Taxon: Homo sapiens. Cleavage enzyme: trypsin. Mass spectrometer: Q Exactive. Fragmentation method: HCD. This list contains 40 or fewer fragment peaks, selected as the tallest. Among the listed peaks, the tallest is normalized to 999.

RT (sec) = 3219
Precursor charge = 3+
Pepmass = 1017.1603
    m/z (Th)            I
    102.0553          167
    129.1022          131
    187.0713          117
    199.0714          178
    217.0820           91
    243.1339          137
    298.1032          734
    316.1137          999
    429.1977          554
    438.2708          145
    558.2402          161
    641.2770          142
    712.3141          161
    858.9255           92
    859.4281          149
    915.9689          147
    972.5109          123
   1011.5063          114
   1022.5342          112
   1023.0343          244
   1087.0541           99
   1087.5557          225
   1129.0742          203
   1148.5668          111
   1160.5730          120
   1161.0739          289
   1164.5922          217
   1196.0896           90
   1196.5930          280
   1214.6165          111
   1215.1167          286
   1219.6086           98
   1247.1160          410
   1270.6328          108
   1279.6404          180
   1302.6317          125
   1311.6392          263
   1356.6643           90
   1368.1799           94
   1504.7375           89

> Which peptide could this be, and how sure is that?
{"[Acetyl]-GSELETAM[Oxidation]ETLINVFHAHSGKEGDKYK": "very strong, 99%"}

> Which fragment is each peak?
102.0553 [E immonium] | 129.1022 [y1-H2O] | 187.0713 [b2] | 199.0714 [int. SE-H2O] | 217.0820 [int. SE] | 243.1339 [int. EL] | 298.1032 [b3-H2O] | 316.1137 [b3] | 429.1977 [b4] | 438.2708 [y3] | 558.2402 [b5] | 641.2770 [b6-H2O] | 712.3141 [b7-H2O] | 858.9255 [y15(2+)] | 859.4281 [y15(2+) M+1] | 1011.5063 [y9] | 1022.5342 [y18(2+)] | 1023.0343 [y18(2+) M+1] | 1087.0541 [y19(2+)] | 1087.5557 [y19(2+) M+1] | 1148.5668 [y10] | 1160.5730 [y20(2+)] | 1161.0739 [y20(2+) M+1] | 1196.0896 [y21(2+)] | 1219.6086 [y11] | 1302.6317 [y23-NH3(2+)] | 1356.6643 [y12]

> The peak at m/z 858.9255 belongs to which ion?
The peak at m/z 858.9255 is the ion y15(2+), which here means the last 15 residues (NVFHAHSGKEGDKYK), charge 2+.

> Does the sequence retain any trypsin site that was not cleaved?
Count: 2. Location: after K21 and K25.

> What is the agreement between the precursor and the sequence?
Computed m/z 1017.1572, giving +3.0 ppm error.

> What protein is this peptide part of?
Protein S100-A1 (S100A1, P23297), residues 2 to 28.